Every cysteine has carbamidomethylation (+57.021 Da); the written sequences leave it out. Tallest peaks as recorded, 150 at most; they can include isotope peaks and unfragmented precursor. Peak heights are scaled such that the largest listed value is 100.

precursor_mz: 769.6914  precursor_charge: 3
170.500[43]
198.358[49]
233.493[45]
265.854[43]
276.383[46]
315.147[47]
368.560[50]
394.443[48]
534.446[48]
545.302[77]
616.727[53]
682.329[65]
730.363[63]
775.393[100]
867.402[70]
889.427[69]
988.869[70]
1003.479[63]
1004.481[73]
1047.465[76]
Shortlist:
#1 KGYWFSYDEKNNTETTAPR | highly likely, 90%
PTMs: none
Share of listed intensity explained: 44%
Backbone bonds with an ion: 6 of 18
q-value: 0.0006
Species: Flavobacterium johnsoniae
Residues whose order the peaks leave open: K1-F5, S6-D8, E9-K10, T13-E14, T15-R19
Interpreted peaks:
- y5, 545.302
- b5, 682.329
- y7, 775.393
- y8, 889.427
- y9, 1003.479
- y9 M+1, 1004.481
- b8, 1047.465

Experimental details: The sample under study is from Flavobacterium johnsoniae UW101. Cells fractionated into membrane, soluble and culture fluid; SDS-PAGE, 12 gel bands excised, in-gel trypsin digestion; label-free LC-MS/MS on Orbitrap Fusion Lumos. Recorded for this sample: strain: UW101; extract: SDS-PAGE gel bands, trypsin digest. Proteolysis: trypsin. Instrument = Orbitrap Fusion Lumos.